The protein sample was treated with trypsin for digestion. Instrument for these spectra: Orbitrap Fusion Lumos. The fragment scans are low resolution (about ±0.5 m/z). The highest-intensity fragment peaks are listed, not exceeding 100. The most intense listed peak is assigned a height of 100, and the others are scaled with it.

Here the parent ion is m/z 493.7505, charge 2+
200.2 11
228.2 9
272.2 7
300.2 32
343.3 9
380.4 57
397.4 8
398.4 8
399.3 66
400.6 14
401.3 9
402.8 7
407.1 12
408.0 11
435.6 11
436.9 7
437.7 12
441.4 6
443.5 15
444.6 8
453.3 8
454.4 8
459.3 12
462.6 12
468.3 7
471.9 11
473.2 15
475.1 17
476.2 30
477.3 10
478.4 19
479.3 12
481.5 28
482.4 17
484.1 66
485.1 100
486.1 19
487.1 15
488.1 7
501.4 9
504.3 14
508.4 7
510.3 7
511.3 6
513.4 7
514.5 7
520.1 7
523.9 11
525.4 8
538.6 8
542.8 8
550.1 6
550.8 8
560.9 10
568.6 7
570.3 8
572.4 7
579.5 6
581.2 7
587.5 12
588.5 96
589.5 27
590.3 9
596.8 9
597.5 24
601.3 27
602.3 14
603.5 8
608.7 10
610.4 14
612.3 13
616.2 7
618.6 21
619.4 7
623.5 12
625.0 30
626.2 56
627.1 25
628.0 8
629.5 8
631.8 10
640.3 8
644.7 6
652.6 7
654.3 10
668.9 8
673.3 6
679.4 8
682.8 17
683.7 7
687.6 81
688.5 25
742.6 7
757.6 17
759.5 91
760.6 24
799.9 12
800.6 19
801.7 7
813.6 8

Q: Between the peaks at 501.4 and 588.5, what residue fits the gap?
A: The spacing of 87.1 matches serine (S), whose residue mass is 87.0.

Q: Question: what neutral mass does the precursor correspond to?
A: First m/z − 1.00728, then × 2: 985.486 Da.

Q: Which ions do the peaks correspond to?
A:
precursor-H2O 2+: 485.1
y4: 588.5
y5: 687.6
b4: 399.3
b3: 300.2
y4 M+1: 589.5
y5 M+1: 688.5
y6: 800.6
y3: 501.4
y6 M+1: 801.7
b5-H2O: 468.3
a3: 272.2

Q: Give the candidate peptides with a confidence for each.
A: DALVSYYR, probability 90%

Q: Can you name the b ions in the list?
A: b3 and b4.

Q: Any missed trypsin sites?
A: Zero.

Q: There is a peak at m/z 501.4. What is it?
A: The signal at m/z 501.4 is annotated y3: the last 3 residues (YYR), charge 1+.

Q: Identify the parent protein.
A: Smr domain-containing protein (SELMODRAFT_182414, D8ST55), residues 416 to 423; it is shared, with other genes numbering 1.